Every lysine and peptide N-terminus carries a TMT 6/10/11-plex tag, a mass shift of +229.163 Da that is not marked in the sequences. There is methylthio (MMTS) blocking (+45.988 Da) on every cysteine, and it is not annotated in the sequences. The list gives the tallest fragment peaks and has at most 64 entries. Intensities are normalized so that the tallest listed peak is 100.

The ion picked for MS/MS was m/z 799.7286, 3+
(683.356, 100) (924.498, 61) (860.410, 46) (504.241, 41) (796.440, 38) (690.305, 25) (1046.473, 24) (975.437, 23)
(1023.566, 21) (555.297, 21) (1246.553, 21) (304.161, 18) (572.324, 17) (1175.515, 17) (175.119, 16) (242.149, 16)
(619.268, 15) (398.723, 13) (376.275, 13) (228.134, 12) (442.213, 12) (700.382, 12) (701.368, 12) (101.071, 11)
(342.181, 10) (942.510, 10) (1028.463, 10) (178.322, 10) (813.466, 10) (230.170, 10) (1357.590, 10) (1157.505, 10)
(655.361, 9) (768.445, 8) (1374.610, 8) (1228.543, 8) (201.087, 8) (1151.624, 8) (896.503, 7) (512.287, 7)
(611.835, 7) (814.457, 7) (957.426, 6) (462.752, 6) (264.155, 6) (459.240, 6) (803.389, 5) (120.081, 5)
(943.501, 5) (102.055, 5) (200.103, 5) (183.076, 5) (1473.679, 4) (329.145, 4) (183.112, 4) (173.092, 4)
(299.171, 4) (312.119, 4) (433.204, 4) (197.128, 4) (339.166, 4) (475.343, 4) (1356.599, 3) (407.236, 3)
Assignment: no reliable match
Observed mass: 2396.164 Da

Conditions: Sample source (organism): Mus musculus. Protein digestion was performed with trypsin. Acquisition instrument: Orbitrap Fusion Lumos.